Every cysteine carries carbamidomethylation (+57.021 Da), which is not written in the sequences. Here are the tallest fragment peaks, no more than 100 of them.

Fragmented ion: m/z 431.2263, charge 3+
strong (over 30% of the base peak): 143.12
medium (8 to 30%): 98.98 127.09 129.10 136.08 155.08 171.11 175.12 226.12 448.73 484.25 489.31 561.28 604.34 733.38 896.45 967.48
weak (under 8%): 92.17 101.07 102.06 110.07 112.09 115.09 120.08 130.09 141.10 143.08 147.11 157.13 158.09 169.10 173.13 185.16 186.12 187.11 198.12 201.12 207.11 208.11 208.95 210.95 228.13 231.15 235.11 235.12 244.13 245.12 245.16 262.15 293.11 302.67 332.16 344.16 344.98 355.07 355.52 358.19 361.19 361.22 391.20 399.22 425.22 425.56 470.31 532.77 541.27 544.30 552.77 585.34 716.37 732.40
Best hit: GIGPAYEDKVSR
P(correct): 0.99
Close rivals: none found
Modifications: none; Chemical formula: C56H90N16O19; Calculated monoisotopic mass: 1290.6568 Da; Precursor mass error: +0.2 ppm; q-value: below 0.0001; Protein: Adenylosuccinate synthetase (purA, B6EMQ2); Location: 133-144; Residues the ladder does not order: G1-I2
Assignments:
imm(E)	102.06
imm(R-NH3)	112.09
GP-CO internal	127.09
imm(Y)	136.08
PA-CO internal	141.10
a2	143.12
GP internal	155.08
y1-NH3	158.09
PA internal	169.10
b2	171.11
y1	175.12
VS internal	187.11
AY-CO internal	207.11
GPA internal	226.12
b3	228.13
AY internal	235.11
DK internal	244.13
y2-NH3	245.12
y4++	245.16
y2	262.15
YE internal	293.11
y5++	302.67
PAY internal	332.16
y9+++	355.52
y6-H2O++	358.19
y3	361.22
parent-H2O+++	425.22
parent-H2O+++ M+1	425.56
y7++	448.73
y8++	484.25
y4	489.31
y9++	532.77
b6-H2O	541.27
y10-NH3++	552.77
y10++	561.28
y5	604.34
y6	733.38
y7	896.45
y8	967.48

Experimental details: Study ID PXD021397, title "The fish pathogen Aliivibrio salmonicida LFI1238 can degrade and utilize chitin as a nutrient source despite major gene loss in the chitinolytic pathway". Sample: Aliivibrio salmonicida LFI1238. Digestion was done with trypsin. Spectra were acquired by HCD fragmentation; the instrument was Q Exactive.